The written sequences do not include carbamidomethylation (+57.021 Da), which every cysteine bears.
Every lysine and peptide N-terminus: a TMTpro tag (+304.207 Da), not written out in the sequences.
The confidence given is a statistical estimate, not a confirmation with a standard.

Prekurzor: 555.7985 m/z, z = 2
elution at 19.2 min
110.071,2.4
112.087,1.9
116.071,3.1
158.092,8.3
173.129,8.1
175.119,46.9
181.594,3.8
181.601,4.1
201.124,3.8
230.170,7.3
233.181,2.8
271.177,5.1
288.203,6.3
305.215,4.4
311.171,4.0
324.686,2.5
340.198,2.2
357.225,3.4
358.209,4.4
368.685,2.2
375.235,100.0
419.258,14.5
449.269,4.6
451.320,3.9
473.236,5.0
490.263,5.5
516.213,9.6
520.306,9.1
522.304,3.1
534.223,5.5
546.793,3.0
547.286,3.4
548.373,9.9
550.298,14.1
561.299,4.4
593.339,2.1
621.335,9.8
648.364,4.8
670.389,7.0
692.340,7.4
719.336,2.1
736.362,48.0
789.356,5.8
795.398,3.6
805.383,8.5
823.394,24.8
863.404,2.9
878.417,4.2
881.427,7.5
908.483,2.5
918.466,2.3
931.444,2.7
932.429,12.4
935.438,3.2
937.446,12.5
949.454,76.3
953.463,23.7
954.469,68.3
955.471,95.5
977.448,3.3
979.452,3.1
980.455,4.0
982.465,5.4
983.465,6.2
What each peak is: 175.119 y1 +R | 288.203 y2 +I | 375.235 y3 +S | 490.263 y4 +D | 561.299 y5 +A | 692.340 y6 +M | 419.258 b1 +N | 550.298 b2 +M | 621.335 b3 +A | 736.362 b4 +D | 823.394 b5 +S | 158.092 y1-NH3 | 271.177 y2-NH3 | 357.225 y3-H2O | 358.209 y3-NH3 | 473.236 y4-NH3 | 719.336 b4-NH3 | 805.383 b5-H2O | 918.466 b6-H2O | 522.304 a2 | 593.339 a3 | 795.398 a5 | 546.793 precursor-H2O 2+ | 547.286 precursor-NH3 2+ | 173.129 internal-SI-CO | 201.124 internal-SI | 112.087 R-NH3 immonium | 305.215 intact tag
Hits:
  NMADSIR (high)
Mods: only the fixed ones; Calculated mass: 1109.5824 Da; Mass error: +0.1 ppm; Stretches of unproven order: none

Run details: Sample origin: Mus musculus. The sample: material: liver; mixed channels: liver from 8 mouse strains (129S1/SvImJ, A/J, C57BL/6J, CAST/EiJ, NOD/ShiLtJ, NZO/HlLtJ, PWK/PhJ, WSB/EiJ). The digestion used trypsin. Spectra were acquired by HCD fragmentation; the instrument was Orbitrap Eclipse.